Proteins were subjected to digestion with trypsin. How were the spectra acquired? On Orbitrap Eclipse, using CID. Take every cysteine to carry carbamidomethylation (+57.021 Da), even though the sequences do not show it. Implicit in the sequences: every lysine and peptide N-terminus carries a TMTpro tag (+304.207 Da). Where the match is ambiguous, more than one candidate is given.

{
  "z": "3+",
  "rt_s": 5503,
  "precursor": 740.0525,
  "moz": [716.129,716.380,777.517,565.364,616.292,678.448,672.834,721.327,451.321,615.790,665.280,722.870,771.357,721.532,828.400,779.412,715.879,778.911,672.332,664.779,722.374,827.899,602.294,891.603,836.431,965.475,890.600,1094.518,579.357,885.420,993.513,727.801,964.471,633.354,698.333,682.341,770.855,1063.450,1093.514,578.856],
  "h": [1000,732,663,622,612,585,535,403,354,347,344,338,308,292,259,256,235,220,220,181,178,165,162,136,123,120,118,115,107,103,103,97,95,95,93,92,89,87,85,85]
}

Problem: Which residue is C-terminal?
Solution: K, that is, lysine.

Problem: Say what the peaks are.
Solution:
y_1 451.321
y_2 565.364
y_3 678.448
y_4 777.517
y_5 890.600
y_7++ 578.856
b_3 633.354
b_8++ 664.779
b_9++ 721.327
b_10++ 770.855
b_6-H3PO4 964.471
b_7-H3PO4 1093.514
b_8-H3PO4++ 615.790
b_9-H3PO4++ 672.332
y_7++ isotope 579.357
b_7-H3PO4 isotope 1094.518

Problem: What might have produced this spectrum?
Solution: NVDS(ph)FDEHIVINK (confident, 99%)

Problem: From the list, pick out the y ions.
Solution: y1, y2, y3, y4, y5 and y7.